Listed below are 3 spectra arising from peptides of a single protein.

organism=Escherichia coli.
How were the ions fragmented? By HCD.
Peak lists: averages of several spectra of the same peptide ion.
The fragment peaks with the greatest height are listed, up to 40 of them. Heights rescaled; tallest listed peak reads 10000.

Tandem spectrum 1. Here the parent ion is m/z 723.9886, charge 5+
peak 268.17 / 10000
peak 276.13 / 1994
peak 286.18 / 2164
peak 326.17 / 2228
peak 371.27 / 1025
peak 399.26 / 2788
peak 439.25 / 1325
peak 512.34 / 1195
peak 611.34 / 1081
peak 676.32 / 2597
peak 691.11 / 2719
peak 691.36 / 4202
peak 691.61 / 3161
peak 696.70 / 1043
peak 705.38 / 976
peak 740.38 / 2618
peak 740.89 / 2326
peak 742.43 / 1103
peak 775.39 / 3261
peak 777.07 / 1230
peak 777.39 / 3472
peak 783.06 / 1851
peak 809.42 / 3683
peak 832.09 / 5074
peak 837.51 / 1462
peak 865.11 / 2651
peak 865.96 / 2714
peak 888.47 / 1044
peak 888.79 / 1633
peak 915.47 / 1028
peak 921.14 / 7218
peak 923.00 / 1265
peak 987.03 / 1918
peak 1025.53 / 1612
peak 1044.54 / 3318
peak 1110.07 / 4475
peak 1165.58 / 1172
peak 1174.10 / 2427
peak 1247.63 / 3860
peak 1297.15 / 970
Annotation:
| m/z | ion |
|---|---|
| 676.32 | y(6) |
| 775.39 | y(7) +V |
| 888.47 | y(8) +I |
| 1025.53 | y(9) +H |
| 705.38 | y(12)²⁺ +LRD |
| 740.89 | y(13)²⁺ +A |
| 809.42 | y(14)²⁺ +H |
| 865.96 | y(15)²⁺ +L |
| 987.03 | y(17)²⁺ +EI |
| 1044.54 | y(18)²⁺ +D |
| 696.70 | y(18)³⁺ |
| 1110.07 | y(19)²⁺ +M |
| 740.38 | y(19)³⁺ |
| 1174.10 | y(20)²⁺ +Q |
| 783.06 | y(20)³⁺ |
| 1247.63 | y(21)²⁺ +F |
| 832.09 | y(21)³⁺ |
| 1297.15 | y(22)²⁺ +V |
| 865.11 | y(22)³⁺ |
| 888.79 | y(23)³⁺ +A |
| 921.14 | y(24)³⁺ +P |
| 286.18 | b(3) +ATL |
| 399.26 | b(4) +L |
| 512.34 | b(5) +I |
| 742.43 | b(7) +ET |
| 1165.58 | y(20)-NH3²⁺ |
| 268.17 | b(3)-H2O |
| 837.51 | b(8)-H2O |
| 371.27 | a(4) |
| 276.13 | internal FQ |
Possible sequences:
* ATLLIETLPAVFQMDEILHALRDHIVGLNC(cam)GR [99%]

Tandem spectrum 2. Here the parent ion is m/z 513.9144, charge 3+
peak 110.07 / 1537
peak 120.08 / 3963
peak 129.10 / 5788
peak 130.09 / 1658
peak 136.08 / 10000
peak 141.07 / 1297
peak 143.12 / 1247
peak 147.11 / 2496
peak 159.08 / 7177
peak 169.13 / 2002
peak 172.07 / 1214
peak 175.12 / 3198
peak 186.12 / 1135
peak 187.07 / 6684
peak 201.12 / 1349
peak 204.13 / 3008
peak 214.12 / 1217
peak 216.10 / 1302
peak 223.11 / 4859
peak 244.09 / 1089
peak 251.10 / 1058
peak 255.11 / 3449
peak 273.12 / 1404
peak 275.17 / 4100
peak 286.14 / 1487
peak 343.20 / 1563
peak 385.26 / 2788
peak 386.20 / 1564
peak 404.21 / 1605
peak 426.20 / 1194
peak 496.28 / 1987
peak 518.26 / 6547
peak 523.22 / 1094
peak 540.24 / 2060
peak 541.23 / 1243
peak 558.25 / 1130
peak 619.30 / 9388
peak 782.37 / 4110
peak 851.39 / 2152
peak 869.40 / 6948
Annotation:
| m/z | ion |
|---|---|
| 147.11 | y(1) +K |
| 204.13 | y(2) +G |
| 275.17 | y(3) +A |
| 404.21 | y(4) +E |
| 518.26 | y(5) +N |
| 619.30 | y(6) +T |
| 782.37 | y(7) +Y |
| 869.40 | y(8) +S |
| 187.07 | b(2) +DA |
| 286.14 | b(3) +V |
| 558.25 | b(6) +NGT |
| 129.10 | y(1)-H2O |
| 130.09 | y(1)-NH3 |
| 186.12 | y(2)-H2O |
| 386.20 | y(4)-H2O |
| 851.39 | y(8)-H2O |
| 426.20 | y(8)-H2O²⁺ |
| 540.24 | b(6)-H2O |
| 541.23 | b(6)-NH3 |
| 159.08 | a(2) |
| 172.07 | internal NG |
| 201.12 | internal IS |
| 214.12 | internal VN |
| 216.10 | internal TN |
| 223.11 | internal SY-CO |
| 244.09 | internal NE |
| 251.10 | internal SY |
| 255.11 | internal NGT-H2O |
| 273.12 | internal NGT |
| 136.08 | imm Y |
Possible sequences:
* DAVNGTISYTNEAGK [99%]

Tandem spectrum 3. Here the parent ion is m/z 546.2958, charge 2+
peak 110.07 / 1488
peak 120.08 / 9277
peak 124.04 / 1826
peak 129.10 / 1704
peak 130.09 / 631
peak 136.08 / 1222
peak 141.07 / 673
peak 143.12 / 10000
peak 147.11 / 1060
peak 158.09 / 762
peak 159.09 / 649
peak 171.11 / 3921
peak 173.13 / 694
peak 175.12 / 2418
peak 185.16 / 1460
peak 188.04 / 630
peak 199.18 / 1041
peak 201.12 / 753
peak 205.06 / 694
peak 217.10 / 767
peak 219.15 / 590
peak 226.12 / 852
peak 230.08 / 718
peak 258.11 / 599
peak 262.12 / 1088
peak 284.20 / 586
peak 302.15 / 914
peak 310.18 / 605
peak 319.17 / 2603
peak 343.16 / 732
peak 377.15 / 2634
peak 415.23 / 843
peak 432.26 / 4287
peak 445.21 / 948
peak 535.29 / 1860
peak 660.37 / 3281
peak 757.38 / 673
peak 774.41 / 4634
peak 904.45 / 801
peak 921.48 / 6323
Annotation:
| m/z | ion |
|---|---|
| 175.12 | y(1) +R |
| 319.17 | y(3) +GS |
| 432.26 | y(4) +L |
| 660.37 | y(6) +DI |
| 774.41 | y(7) +N |
| 921.48 | y(8) +F |
| 171.11 | b(2) +AV |
| 158.09 | y(1)-NH3 |
| 302.15 | y(3)-NH3 |
| 415.23 | y(4)-NH3 |
| 757.38 | y(7)-NH3 |
| 904.45 | y(8)-NH3 |
| 143.12 | a(2) |
| 230.08 | internal ND |
| 262.12 | internal FN |
| 284.20 | internal ILG |
| 343.16 | internal NDI |
| 377.15 | internal FND |
| 120.08 | imm F |
Possible sequences:
* AVFNDILGSR [99%]

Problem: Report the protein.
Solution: Malate synthase A (aceB, P08997).

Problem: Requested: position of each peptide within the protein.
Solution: DAVNGTISYTNEAGK (138-152), ATLLIETLPAVFQMDEILHALRDHIVGLNCGR (245-276), AVFNDILGSR (377-386).

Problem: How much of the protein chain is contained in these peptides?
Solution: Of the 533 residues in the protein, the peptides cover 57, or 11%.